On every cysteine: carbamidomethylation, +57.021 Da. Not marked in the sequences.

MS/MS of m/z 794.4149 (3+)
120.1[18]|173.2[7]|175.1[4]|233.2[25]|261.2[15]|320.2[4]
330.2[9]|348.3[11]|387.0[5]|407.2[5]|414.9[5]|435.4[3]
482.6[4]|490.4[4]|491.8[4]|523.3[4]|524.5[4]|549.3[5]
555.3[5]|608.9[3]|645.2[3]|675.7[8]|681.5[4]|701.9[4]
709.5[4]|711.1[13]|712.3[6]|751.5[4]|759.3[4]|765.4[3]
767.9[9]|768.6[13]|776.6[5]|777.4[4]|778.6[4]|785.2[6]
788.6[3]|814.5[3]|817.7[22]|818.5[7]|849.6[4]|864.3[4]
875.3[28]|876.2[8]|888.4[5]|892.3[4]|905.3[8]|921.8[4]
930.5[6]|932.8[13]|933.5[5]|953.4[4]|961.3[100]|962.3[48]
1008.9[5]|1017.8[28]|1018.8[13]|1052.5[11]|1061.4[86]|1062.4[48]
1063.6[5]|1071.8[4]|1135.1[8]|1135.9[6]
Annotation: y1 +R = 175.1, y11++ = 711.1, y12++ +N = 767.9, y13++ +V = 817.7, y14++ +D = 875.3, y15++ +D = 932.8, y17++ +LG = 1017.8, y18++ +S = 1061.4, b2 +LF = 261.2, b3 +S = 348.3, b3-H2O = 330.2, a2 = 233.2, a3 = 320.2, y16++ or b9 = 961.3, F immonium = 120.1
Candidates:
* LFSLGDDVNALFYLPEQQRR (0.99)
PTMs: none
Calculated monoisotopic mass: 2380.2175 Da
Precursor mass error: +2.2 ppm
Explained intensity: 53%
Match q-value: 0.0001
Order taken from the database: L1-F2, L4-G5, A10-R19

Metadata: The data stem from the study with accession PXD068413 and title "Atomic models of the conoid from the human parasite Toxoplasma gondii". Organism(s): Toxoplasma gondii. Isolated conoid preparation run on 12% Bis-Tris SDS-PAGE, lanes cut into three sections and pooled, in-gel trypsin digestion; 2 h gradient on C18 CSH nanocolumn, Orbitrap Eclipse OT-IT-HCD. Peptides were produced with trypsin as the protease. Instrument of acquisition: Orbitrap Eclipse. Fragment tolerance: 0.5 m/z.